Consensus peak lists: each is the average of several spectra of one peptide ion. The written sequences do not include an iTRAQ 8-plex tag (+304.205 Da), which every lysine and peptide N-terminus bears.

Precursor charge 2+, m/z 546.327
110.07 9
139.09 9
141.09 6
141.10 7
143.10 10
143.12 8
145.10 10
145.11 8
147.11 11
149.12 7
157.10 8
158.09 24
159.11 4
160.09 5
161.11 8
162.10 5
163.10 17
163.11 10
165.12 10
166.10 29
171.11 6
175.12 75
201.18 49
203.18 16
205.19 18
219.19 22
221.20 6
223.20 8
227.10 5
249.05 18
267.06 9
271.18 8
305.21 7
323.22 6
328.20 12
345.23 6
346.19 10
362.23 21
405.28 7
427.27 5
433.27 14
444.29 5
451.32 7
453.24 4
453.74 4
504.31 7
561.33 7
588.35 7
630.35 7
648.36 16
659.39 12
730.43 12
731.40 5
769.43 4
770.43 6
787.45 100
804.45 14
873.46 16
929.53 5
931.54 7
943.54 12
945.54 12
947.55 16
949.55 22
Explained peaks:
ion	m/z
y1 +R	175.12
y3 +GL	345.23
y4 +V	444.29
y6 +GS	588.35
y7 +A	659.39
y8 +A	730.43
b1 +G	362.23
b2 +A	433.27
b3 +A	504.31
b4 +G	561.33
b5 +S	648.36
b7 +VG	804.45
y1-NH3	158.09
y2-NH3	271.18
y3-NH3	328.20
y4-NH3	427.27
b5-H2O	630.35
a2	405.28
cleaved tag	305.21
Shortlist:
- GAAGSVGLR (high)
Modifications: only the fixed ones

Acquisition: This sample is of Escherichia coli origin. MS2 fragmentation method: HCD.